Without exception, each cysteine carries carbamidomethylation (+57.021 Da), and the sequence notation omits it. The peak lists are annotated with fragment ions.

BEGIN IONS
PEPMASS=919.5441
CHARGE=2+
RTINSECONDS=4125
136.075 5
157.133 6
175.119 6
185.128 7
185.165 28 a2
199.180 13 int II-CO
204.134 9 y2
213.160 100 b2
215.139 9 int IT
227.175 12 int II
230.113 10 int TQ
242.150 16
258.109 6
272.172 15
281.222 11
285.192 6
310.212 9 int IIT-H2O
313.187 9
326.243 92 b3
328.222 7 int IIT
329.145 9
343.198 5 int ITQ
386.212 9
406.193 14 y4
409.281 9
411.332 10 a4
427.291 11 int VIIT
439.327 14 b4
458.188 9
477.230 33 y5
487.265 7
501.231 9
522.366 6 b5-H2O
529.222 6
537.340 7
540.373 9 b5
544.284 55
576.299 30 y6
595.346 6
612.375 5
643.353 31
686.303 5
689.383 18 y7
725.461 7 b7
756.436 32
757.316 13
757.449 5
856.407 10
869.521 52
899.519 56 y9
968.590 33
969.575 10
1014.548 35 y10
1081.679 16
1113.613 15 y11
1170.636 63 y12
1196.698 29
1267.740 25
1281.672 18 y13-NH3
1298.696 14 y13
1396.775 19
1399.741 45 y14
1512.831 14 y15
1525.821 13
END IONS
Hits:
* IVIITQGVDPIIVASDGK (90%)
Modified residues: none | Calculated mass: 1837.0561 Da | Precursor error: +9.6 ppm | Share of listed intensity explained: 58% | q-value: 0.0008 | Protein: Adenosine kinase (PSYICH_LOCUS13323, A0A9P0GJP3) | Protein positions: 261-278 | Precursor neutral mass: 1837.074 Da

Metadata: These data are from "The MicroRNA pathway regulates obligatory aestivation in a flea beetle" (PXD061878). Sample origin: Psylliodes chrysocephalus. Sample conditions: material: whole body, adult females (pool of 4). Proteins were cut into peptides with trypsin. Setup: Q Exactive, HCD.